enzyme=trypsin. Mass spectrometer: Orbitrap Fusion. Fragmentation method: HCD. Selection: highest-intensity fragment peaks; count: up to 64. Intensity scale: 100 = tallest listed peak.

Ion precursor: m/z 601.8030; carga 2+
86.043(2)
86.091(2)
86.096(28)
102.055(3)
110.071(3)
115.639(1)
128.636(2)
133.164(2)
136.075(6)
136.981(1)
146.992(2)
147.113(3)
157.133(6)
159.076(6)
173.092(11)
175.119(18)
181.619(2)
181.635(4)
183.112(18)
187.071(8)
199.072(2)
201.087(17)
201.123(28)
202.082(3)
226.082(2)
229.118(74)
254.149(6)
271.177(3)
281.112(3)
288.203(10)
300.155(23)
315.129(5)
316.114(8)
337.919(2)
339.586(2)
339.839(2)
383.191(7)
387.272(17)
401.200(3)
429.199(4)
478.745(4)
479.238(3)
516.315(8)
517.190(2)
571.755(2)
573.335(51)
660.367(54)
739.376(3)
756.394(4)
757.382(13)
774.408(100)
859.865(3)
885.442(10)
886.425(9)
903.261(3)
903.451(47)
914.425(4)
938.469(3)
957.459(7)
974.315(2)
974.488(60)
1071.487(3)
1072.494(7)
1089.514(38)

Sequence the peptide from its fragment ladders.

Precursor m/z = 601.8030, charge = 2+, neutral mass = 1201.591 Da.

Start at 19.018 (water plus a proton) and follow the y series from the C-terminus:
y1 175.119: +156.101 = R
y2 288.203: +113.084 = L/I
y3 387.272: +99.069 = V
y4 516.315: +129.043 = E
y5 573.335: +57.020 = G
y6 660.367: +87.032 = S
y7 774.408: +114.041 = N
y8 903.451: +129.043 = E
y9 974.488: +71.037 = A
y10 1089.514: +115.026 = D
From: last y ion; to: whole peptide (MH+); difference: 113.08 = L/I

b series | from N-terminus | start H+ (1.007):
b2 229.118: +228.111 = a mass that would fit D + L/I, or E + V, or M + P
b3 300.155: +71.037 = A
b4 429.199: +129.044 = E

For the matched peptide, LDAENSGEVLR, the calculated mass is 1201.594 Da. The ladders do not distinguish L from I.

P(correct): 99%
Annotation: y1+ 175.12 | y2+ 288.20 | y3+ 387.27 | y4+ 516.32 | y5+ 573.34 | y6+ 660.37 | y7+ 774.41 | y8+ 903.45 | y9+ 974.49 | y10+ 1089.51 | b2+ 229.12 | b3+ 300.16 | b4+ 429.20 | y2-NH3+ 271.18 | y7-H2O+ 756.39 | y7-NH3+ 757.38 | y8-H2O+ 885.44 | y8-NH3+ 886.43 | y9-NH3+ 957.46 | y9-H2O++ 478.75 | y9-NH3++ 479.24 | y10-NH3+ 1072.49 | a2+ 201.12 | a4+ 401.20 | int(DA-CO) 159.08 | int(AE-CO) 173.09 | int(DA) 187.07 | int(AE) 201.09 | int(NS) 202.08 | int(AEN) 315.13 | int(DAE) 316.11 | imm. L/I 86.10 | imm. E 102.06